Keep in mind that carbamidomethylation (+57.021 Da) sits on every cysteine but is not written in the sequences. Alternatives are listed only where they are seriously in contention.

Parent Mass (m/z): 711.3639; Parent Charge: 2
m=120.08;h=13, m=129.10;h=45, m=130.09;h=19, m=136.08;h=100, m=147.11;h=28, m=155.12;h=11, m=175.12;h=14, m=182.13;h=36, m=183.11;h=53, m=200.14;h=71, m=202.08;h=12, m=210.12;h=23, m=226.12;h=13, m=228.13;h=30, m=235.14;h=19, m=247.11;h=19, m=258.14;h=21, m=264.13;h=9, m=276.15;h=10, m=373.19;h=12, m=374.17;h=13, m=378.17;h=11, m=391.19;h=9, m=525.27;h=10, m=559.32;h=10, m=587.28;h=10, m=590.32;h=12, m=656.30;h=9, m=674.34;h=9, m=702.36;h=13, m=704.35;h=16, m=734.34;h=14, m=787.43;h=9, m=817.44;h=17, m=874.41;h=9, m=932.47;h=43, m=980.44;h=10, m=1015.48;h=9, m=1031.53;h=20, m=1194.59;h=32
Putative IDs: {"QVYVDLNSNIEK": "99%"}
PTMs: none
Theoretical neutral mass: 1420.7198 Da
Mass error: -4.6 ppm
Bonds covered: 8 of 11
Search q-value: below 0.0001
Protein's organism: Mus musculus
Measured neutral mass: 1420.713 Da
Order not shown by the fragments: Q1-V2, S8-I10
Labelled peaks: y1-H2O at 129.10, y1-NH3 at 130.09, immonium Y at 136.08, y1 at 147.11, a2 at 200.14, internal NS at 202.08, b2-H2O at 210.12, b2 at 228.13, y2-H2O at 258.14, y2 at 276.15, b3-H2O at 373.19, b3-NH3 at 374.17, internal YVD at 378.17, b3 at 391.19, b5-H2O at 587.28, y5 at 590.32, parent-H2O^2+ at 702.36, y6 at 704.35, y7 at 817.44, y8 at 932.47, b9-H2O at 1015.48, y9 at 1031.53, y10 at 1194.59

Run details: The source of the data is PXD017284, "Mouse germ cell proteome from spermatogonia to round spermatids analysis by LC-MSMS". Sample from Mus musculus. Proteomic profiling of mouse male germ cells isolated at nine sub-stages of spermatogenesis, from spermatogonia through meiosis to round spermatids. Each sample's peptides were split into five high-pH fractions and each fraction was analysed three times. The sample: material: male germ cells; fraction: fraction 1. Proteins were proteolysed with trypsin. MS/MS on Q Exactive HF, fragmentation by HCD.